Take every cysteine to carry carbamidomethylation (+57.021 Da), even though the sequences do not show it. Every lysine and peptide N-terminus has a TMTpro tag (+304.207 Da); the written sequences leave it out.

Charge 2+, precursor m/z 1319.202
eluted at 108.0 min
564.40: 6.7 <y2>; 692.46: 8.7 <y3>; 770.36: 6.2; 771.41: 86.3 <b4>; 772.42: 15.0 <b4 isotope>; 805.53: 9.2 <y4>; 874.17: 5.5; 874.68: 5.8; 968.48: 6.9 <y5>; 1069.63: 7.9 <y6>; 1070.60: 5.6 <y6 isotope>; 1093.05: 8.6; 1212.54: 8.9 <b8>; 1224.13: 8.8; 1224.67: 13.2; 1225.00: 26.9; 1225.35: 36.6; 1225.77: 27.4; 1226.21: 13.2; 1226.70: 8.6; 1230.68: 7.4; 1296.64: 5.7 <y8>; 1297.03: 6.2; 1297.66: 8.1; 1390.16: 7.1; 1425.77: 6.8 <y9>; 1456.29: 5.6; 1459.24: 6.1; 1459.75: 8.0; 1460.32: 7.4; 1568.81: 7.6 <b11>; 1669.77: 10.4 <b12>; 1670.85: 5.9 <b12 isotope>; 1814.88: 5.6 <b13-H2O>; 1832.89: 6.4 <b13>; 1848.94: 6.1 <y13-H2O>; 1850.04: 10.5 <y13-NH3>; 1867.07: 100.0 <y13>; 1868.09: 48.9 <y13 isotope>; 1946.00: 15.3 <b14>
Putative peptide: GFFDPNTEENLTYLQLK
Match probability: 99%
Theoretical neutral mass: 2636.3983 Da
Matched intensity: 64%
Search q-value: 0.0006

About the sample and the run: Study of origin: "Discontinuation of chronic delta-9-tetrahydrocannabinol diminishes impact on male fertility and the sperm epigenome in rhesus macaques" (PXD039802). The biological source of the sample is Macaca mulatta. Recorded for this sample: run type: fraction series; material: seminal fluid; mixed conditions: pre-THC, moderate THC, heavy THC and post-discontinuation samples plus pooled reference. Proteins were proteolysed with trypsin. The instrument was Orbitrap Fusion. MS2 resolution: low (0.5 m/z tolerance).